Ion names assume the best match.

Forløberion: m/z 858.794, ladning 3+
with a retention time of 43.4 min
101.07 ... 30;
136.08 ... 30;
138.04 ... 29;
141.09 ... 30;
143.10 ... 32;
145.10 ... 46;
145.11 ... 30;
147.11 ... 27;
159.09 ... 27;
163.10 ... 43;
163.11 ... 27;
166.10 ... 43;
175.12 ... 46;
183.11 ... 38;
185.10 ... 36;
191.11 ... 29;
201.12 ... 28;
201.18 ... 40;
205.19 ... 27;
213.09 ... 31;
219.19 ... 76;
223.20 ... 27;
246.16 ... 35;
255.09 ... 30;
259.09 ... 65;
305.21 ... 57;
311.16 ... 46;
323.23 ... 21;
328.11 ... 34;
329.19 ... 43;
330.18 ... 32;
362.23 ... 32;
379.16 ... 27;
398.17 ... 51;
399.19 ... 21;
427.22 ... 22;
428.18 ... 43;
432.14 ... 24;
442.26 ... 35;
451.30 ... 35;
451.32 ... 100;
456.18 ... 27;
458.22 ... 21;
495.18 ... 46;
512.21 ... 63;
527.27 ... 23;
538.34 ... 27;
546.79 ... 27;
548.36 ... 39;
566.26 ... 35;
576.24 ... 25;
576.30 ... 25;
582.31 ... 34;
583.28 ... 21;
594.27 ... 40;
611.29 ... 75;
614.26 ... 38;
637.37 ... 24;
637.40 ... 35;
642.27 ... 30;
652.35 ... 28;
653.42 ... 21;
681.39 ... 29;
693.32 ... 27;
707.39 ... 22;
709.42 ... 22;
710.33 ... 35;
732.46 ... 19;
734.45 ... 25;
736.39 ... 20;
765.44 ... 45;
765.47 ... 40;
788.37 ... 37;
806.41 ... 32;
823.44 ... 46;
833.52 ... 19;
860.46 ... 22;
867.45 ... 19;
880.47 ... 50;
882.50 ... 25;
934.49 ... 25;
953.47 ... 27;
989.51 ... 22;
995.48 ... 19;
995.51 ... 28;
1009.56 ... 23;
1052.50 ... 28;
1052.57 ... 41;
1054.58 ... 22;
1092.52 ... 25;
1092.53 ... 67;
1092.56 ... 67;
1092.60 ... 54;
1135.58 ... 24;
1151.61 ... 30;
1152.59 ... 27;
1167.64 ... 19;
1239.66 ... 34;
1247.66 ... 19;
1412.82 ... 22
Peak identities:
- y1 +K(+304.21), 451.32
- y2 +W, 637.40
- y4 +GA, 765.47
- y5 +D, 880.47
- y6 +D, 995.51
- y7 +P, 1092.56
- y7^2, 546.79
- b3 +LSQ, 329.19
- b9, 953.47
- b11 +VV, 1151.61
- b2-H2O, 183.11
- b7-H2O, 707.39
- b12-NH3, 1247.66
- Imm-Q, 101.07
- Imm-W, 159.09
- cleaved tag, 305.21
Sequence: LSQLPDANNVVIAFPDDGAWK(+304.21) (very likely)
Formula: C110[13C]7H180N29[15N]O35; Theoretical neutral mass: 2573.3433 Da; Protein's organism: Arachis hypogaea; Observed mass: 2573.360 Da; Order not shown by the fragments: L1-Q3, L4-N9, I12-F14, G18-A19

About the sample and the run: The sample derives from Arachis hypogaea. Sample conditions: run type: fraction series; material: shell; extract: high-pH reversed-phase peptide fraction; itraq channels: mixed treatment conditions. The proteins underwent trypsin digestion. Run on TripleTOF 5600.